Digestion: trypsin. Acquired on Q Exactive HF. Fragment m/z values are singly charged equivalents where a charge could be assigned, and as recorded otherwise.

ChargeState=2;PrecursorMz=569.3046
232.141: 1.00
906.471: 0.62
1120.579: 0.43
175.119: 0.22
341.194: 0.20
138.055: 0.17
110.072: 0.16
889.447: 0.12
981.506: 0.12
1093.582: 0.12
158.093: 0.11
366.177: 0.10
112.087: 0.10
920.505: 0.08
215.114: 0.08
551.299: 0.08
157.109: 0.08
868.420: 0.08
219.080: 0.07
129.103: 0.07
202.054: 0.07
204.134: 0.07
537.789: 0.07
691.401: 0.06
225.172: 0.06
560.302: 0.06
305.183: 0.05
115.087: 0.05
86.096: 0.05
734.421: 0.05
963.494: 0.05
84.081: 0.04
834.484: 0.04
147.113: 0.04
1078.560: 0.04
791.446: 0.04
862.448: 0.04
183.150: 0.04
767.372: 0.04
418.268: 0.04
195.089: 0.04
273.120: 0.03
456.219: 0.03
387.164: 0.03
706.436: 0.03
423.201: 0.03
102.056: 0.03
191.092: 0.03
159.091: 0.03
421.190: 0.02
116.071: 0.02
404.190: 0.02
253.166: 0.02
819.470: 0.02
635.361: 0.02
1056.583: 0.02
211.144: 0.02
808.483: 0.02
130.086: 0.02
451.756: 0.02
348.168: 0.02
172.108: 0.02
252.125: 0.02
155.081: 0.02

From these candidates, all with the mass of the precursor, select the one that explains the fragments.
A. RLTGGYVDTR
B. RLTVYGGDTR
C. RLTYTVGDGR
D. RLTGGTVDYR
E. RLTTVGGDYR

RLTYTVGDGR, listed as C.

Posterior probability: 0.99
Identified fragments: {"y1": 175.12, "y2": 232.14, "y4": 404.19, "y7": 767.37, "y8": 868.42, "y9": 981.51, "b6": 734.42, "b7": 791.45, "b8": 906.47, "b9": 963.49, "y1-H2O": 157.11, "y1-NH3": 158.09, "y2-NH3": 215.11, "y4-NH3": 387.16, "b2-NH3": 253.17, "b8-NH3": 889.45, "p-H2O^2+": 560.30, "imm L/I": 86.10, "imm R-NH3": 112.09}